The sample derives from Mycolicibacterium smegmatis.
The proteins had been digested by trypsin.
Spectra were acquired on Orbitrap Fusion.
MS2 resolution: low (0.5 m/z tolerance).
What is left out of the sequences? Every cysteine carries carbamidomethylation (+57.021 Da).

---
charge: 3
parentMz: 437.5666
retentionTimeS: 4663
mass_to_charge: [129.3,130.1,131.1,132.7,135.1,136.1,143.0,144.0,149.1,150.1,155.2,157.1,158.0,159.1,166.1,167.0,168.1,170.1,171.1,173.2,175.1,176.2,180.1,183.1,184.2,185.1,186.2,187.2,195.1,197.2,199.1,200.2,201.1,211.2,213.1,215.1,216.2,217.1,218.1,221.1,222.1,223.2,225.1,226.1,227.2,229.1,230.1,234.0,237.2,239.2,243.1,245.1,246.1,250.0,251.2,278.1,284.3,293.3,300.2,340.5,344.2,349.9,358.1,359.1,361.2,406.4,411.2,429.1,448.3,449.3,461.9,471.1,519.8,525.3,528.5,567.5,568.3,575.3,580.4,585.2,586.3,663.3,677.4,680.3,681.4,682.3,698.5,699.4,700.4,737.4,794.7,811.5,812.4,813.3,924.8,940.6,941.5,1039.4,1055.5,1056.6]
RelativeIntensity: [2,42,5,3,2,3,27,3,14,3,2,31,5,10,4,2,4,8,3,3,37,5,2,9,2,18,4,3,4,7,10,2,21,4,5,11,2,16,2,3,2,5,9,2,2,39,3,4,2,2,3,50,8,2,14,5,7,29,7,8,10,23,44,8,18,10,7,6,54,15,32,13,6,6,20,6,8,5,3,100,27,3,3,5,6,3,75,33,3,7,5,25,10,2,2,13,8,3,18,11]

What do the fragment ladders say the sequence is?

Taking the precursor at m/z 437.5666 with its charge of 3+, we get a neutral mass of 1309.678 Da.

y ions read from the C-terminal end; the starting point is water plus a proton (19.018):
y1 175.1: +156.1 = R
y2 361.2: +186.1 = W
y3 448.3: +87.1 = S
y4 585.2: +136.9 = H
y5 698.5: +113.3 = L/I
y6 811.5: +113.0 = L/I
y7 940.6: +129.1 = E
y8 1055.5: +114.9 = D
From the last y ion up to MH+: 255.2 = possibly R + V (order not shown)

From these steps alone: (255.2 Da)DELLHSWR. Leu and Ile weigh the same, so both are written L.

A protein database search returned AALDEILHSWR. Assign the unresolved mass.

255.2 Da is AAL, whose residues add up to 255.158.
The peptide's calculated mass is 1309.678 Da.

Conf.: 0.99
Fragment assignments: [(143.0, "b2"), (157.1, "y1-H2O"), (159.1, "imm W"), (175.1, "y1"), (293.3, "y4²⁺"), (344.2, "y2-NH3"), (349.9, "y5²⁺"), (361.2, "y2"), (406.4, "y6²⁺"), (448.3, "y3"), (449.3, "y3 iso1"), (461.9, "y7-H2O²⁺"), (471.1, "y7²⁺"), (528.5, "y8²⁺"), (585.2, "y4"), (586.3, "y4 iso1"), (698.5, "y5"), (699.4, "y5 iso1"), (811.5, "y6"), (812.4, "y6 iso1"), (940.6, "y7"), (941.5, "y7 iso1"), (1055.5, "y8"), (1056.6, "y8 iso1")]